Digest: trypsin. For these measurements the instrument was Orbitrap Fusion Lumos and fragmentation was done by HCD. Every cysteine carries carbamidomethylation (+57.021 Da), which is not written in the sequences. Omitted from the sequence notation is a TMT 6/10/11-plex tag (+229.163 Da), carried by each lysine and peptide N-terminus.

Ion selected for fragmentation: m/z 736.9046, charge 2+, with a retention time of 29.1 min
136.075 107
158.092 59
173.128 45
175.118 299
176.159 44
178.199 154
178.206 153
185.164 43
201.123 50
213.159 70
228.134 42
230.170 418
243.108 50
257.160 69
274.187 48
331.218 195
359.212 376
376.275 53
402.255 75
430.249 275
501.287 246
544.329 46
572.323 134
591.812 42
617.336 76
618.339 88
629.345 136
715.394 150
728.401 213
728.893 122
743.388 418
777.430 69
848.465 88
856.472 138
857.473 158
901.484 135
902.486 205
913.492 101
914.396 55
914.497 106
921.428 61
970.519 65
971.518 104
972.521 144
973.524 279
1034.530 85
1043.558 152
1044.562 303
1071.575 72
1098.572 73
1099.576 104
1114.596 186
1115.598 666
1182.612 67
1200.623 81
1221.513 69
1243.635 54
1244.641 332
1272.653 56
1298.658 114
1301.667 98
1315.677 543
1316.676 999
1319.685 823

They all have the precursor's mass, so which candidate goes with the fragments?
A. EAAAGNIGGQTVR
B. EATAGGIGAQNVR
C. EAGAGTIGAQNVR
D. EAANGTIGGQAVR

A, that is, EAAAGNIGGQTVR. Matched b and y ions by option: 17 for A, 6 for B, 6 for C and 8 for D.

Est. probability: 0.99
Matched peaks: 158.092 -> y1-NH3, 175.118 -> y1, 228.134 -> internal IGG, 230.170 -> tag ion, 243.108 -> internal AGN, 257.160 -> y2-NH3, 274.187 -> y2, 331.218 -> a1, 359.212 -> b1, 402.255 -> a2, 430.249 -> b2, 501.287 -> b3, 544.329 -> a4, 572.323 -> b4, 617.336 -> y6, 629.345 -> b5, 715.394 -> a6, 743.388 -> b6, 856.472 -> b7, 901.484 -> y9, 913.492 -> b8, 914.497 -> b8 M+1, 970.519 -> b9, 972.521 -> y10, 1043.558 -> y11, 1098.572 -> b10, 1114.596 -> y12